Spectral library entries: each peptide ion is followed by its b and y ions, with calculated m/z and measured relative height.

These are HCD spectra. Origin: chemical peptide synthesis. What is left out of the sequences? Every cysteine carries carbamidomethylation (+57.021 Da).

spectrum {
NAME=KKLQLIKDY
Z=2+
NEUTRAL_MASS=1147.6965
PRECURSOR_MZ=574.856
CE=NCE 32
m/z	Abundance	Ion
182.0812	100	y1
257.1972	20	b2
297.1081	26	y2
370.2813	11	b3
426.8051	6	b7++
484.3186	44	b8++
498.3398	7	b4
510.8080	9	y8++
538.2871	18	y4
611.4239	23	b5
651.3712	9	y5
724.5080	52	b6
779.4298	7	y6
852.6029	14	b7
892.5139	24	y7
967.6299	4	b8
1020.6088	11	y8
}

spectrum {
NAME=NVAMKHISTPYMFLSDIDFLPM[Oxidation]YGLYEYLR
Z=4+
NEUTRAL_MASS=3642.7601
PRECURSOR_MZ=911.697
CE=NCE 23
m/z	Abundance	Ion
175.1190	3	y1
214.1186	2	b2
285.1557	2	b3
288.2030	1	y2
372.1898	1	y5++
416.1962	1	b4
451.2664	3	y3
491.7606	1	b9++
538.7742	1	y8++
545.2792	1	b14+++
580.3090	4	y4
612.6321	1	b16+++
621.8186	2	b11++
650.3268	1	b17+++
660.8183	100	y10++
681.3501	1	b6
687.3389	3	b12++
688.6691	2	b18+++
717.3603	6	y11++
737.6920	2	b19+++
743.3723	8	y5
760.8730	6	b13++
775.3867	1	b20+++
790.8945	1	y12++
794.4341	1	b7
817.4151	6	b14++
848.4080	1	y13++
856.4564	3	y6
860.9311	2	b15++
881.4662	1	b8
913.4778	10	y7
918.4446	9	b16++
974.9866	2	b17++
982.5139	2	b9
1032.5001	24	b18++
1076.5411	6	y8
1079.5667	1	b10
1106.0343	18	b19++
1162.5763	18	b20++
1223.5765	2	y9
1284.6204	1	b22++
1320.6293	30	y10
}

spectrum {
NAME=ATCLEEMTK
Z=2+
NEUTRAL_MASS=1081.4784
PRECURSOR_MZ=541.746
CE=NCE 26
m/z	Abundance	Ion
147.1128	8	y1
173.0921	32	b2
248.1605	10	y2
333.1227	12	b3
379.2010	9	y3
446.2068	3	b4
455.7041	81	y7++
506.2279	34	y8++
508.2436	16	y4
575.2494	2	b5
637.2861	54	y5
704.2920	1	b6
750.3702	66	y6
835.3325	1	b7
910.4009	100	y7
936.3801	1	b8
1011.4485	3	y8
}

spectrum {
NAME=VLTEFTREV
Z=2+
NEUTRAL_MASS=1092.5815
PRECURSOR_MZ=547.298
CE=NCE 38
m/z	Abundance	Ion
118.0863	1	y1
213.1598	21	b2
247.1288	1	y2
314.2074	3	b3
326.1767	2	y5++
403.2299	5	y3
443.2500	1	b4
488.7585	2	b8++
504.2776	16	y4
651.3461	56	y5
780.3887	31	y6
881.4363	100	y7
976.5098	5	b8
994.5204	16	y8
}

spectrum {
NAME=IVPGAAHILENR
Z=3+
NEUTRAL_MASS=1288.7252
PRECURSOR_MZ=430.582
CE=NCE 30
m/z	Abundance	Ion
175.1190	13	y1
213.1598	23	b2
289.1619	29	y2
391.2194	23	y6++
418.2045	20	y3
426.7379	8	y7++
462.2565	7	y8++
490.7672	55	y9++
509.3082	6	b6
531.2885	70	y4
539.2936	100	y10++
644.3726	55	y5
781.4315	39	y6
852.4686	11	y7
923.5057	5	y8
980.5272	14	y9
}

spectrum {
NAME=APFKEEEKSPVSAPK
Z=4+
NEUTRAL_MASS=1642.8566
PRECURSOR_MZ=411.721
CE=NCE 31
m/z	Abundance	Ion
147.1128	28	y1
169.0972	15	b2
244.1656	100	y2
251.1552	2	y5++
299.6816	18	y6++
315.2027	13	y3
343.1976	4	y7++
349.5099	3	b9+++
402.2347	78	y4
443.5734	2	y12+++
443.8943	4	b12+++
471.7664	1	y9++
492.5962	12	y13+++
501.3031	10	y5
523.7613	16	b9++
524.9471	20	y14+++
536.2877	2	y10++
573.3031	5	b5
598.3559	19	y6
600.8090	5	y11++
664.8564	9	y12++
665.3379	10	b12++
685.3879	12	y7
738.3907	8	y13++
}

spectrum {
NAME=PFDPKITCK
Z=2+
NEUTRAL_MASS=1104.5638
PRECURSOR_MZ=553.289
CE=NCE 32
m/z	Abundance	Ion
147.1128	11	y1
245.1284	18	b2
307.1435	11	y2
325.1887	1	y5++
360.1554	52	b3
373.7151	25	y6++
400.2211	1	b7++
408.1911	20	y3
431.2286	2	y7++
480.2364	1	b8++
504.7628	9	y8++
521.2752	16	y4
585.3031	3	b5
649.3702	6	y5
698.3872	3	b6
746.4229	100	y6
799.4349	3	b7
861.4499	29	y7
959.4655	3	b8
1008.5182	19	y8
}

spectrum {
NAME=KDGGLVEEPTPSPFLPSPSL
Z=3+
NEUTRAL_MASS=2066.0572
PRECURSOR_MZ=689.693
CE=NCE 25
m/z	Abundance	Ion
132.1019	85	y1
219.1339	37	y2
301.1506	6	b3
316.1867	92	y3
500.2715	52	y5
513.7587	7	b10++
570.3246	100	b6
605.8011	8	b12++
654.3275	12	b13++
699.3672	18	b7
727.8618	10	b14++
784.4037	20	b15++
828.4098	36	b8
832.9302	29	b16++
876.4462	32	b17++
924.9725	22	b18++
925.4625	15	b9
1026.5103	40	b10
1041.5615	13	y10
}

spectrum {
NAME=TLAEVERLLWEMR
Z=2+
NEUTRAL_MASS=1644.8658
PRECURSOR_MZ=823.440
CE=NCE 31
m/z	Abundance	Ion
175.1190	27	y1
215.1390	18	b2
286.1761	5	b3
306.1594	100	y2
502.2789	30	y7++
616.3344	24	y9++
621.2814	7	y4
716.3743	8	y11++
1025.5990	6	b9
1340.7208	52	b11
}